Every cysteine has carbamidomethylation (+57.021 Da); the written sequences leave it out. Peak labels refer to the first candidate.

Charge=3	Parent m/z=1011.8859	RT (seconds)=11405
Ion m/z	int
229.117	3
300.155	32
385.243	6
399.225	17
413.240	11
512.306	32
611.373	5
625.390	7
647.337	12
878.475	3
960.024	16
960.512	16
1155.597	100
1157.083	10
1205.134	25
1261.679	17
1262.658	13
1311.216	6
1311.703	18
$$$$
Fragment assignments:
y6 647.34
y9 +VVD 960.51
y18^2 960.02
y21^2 +PMY 1155.60
y22^2 +V 1205.13
y23^2 +I 1261.68
y24^2 +V 1311.22
b2 +LD 229.12
b3 +A 300.16
b4 +I 413.24
b5 +V 512.31
b6 +I 625.39
a4 385.24
DAIV internal 399.23
Rank 1: LDAIVIVPMYPHTLSGRPIVVDGNSELK, highly likely, 90%
Modified residues: none
Theoretical neutral mass: 3032.6369 Da
Error: -0.3 ppm
Matched intensity: 86%
Backbone bonds with an ion: 9 of 27

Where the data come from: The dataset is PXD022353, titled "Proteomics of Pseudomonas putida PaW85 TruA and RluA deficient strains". Organism: Pseudomonas putida KT2440. Sample conditions: strain: PaW85 (KT2440 isogenic); material: whole cells; genotype: truA deletion; medium: M9 glucose + casamino acids; time: mid-log phase. Protease for the digest: trypsin. Instrument of acquisition: LTQ Orbitrap XL.